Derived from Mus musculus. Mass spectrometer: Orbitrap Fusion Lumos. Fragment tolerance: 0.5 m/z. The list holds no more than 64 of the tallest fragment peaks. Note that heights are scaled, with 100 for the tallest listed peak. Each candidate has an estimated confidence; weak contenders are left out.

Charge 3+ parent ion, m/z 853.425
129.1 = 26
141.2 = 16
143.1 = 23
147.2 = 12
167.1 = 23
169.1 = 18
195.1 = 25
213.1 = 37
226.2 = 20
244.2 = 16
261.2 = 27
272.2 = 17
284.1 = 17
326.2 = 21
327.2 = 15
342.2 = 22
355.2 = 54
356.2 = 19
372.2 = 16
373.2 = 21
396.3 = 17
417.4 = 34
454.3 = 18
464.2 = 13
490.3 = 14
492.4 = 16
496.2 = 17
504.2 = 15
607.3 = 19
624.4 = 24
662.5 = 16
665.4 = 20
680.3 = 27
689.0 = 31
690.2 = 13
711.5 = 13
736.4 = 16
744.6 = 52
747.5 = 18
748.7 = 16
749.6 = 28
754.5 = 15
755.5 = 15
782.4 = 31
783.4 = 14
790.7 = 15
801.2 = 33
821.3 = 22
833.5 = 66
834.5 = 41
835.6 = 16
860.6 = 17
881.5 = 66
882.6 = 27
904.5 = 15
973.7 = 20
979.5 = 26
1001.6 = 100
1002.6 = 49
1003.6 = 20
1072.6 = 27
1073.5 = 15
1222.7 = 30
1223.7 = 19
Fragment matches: 147.2 [y1 +K], 261.2 [y2 +N], 195.1 [y3++ +Q], 747.5 [y7], 860.6 [y8 +L], 973.7 [y9 +L], 790.7 [y14++], 689.0 [y19+++], 607.3 [b5], 979.5 [b9], 244.2 [y2-NH3], 372.2 [y3-NH3], 396.3 [b4-H3PO4], 624.4 [b6-H3PO4], 881.5 [b9-H3PO4], 1222.7 [b12-H3PO4], 680.3 [b13-H3PO4++], 744.6 [b14-H3PO4++], 801.2 [b15-H3PO4++], 129.1 [a1 or y1-H2O], 490.3 [y4 or b9++], 782.4 [b8-H3PO4 or y21+++], 882.6 [b9-H3PO4 isotope], 1223.7 [b12-H3PO4 isotope]
Match: RGLS[Phospho]LDSAVPEDHQLLGSLTQNK
Match probability: 0.80
Lower-ranked matches: RGLSLDS[Phospho]AVPEDHQLLGSLTQNK - 0.15
Species: Mus musculus
Neutral mass: 2557.253 Da